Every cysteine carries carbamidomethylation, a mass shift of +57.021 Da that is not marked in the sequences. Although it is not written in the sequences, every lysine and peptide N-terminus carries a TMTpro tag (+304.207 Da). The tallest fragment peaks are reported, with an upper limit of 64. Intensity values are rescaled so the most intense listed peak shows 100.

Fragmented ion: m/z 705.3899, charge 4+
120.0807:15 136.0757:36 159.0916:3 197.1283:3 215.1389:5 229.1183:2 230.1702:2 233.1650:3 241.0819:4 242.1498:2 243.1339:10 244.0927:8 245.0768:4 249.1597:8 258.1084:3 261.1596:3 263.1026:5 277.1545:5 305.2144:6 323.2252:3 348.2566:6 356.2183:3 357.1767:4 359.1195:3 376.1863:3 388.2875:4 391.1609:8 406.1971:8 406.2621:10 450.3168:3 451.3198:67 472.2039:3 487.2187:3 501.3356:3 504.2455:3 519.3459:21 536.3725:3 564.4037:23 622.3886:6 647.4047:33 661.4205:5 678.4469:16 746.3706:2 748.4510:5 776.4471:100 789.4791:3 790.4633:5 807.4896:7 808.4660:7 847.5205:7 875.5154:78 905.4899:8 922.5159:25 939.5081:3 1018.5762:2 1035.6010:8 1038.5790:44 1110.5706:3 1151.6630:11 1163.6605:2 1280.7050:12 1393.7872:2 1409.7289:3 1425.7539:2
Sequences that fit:
1. TLQEVYIELFDQIDENLK (99%)
Intensity explained: 92%
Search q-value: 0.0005
Neutral mass: 2817.530 Da
Specificity: one end was not made by the enzyme
Residues the ladder does not order: F10-D11
What each peak is: y(1) at 451.3198; y(2) at 564.4037; y(3) at 678.4469; y(4) at 807.4896; y(5) at 922.5159; y(6) at 1035.6010; y(7) at 1163.6605; y(9) at 1425.7539; b(1) at 406.2621; b(2) at 519.3459; b(3) at 647.4047; b(4) at 776.4471; b(5) at 875.5154; b(6) at 1038.5790; b(7) at 1151.6630; b(8) at 1280.7050; b(9) at 1393.7872; y(3)-NH3 at 661.4205; y(4)-H2O at 789.4791; y(4)-NH3 at 790.4633; y(5)-NH3 at 905.4899; y(6)-NH3 at 1018.5762; b(2)-H2O at 501.3356; a(4) at 748.4510; a(5) at 847.5205; int IE-CO at 215.1389; int EV at 229.1183; int LF-CO at 233.1650; int LQ at 242.1498; int IE at 243.1339; int DQ at 244.0927; int DE at 245.0768; int YI-CO at 249.1597; int QE at 258.1084; int LF at 261.1596; int FD at 263.1026; int YI at 277.1545; int IEL at 356.2183; int QEV at 357.1767; int DEN at 359.1195; int LFD at 376.1863; int FDQ at 391.1609; int YIE at 406.1971; int DQID at 472.2039; int LFDQ at 504.2455; immonium F at 120.0807; immonium Y at 136.0757; cleaved tag at 305.2144

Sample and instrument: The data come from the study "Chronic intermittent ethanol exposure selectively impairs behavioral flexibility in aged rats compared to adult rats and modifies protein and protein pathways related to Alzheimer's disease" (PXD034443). The sample was obtained from Rattus norvegicus. Sample conditions: material: hippocampus; time: aged (70 weeks old at start); tmt mix: ethanol gavage and water gavage rats; fraction: 1. Protein digestion was performed with trypsin. Mass spectrometer: Q Exactive HF.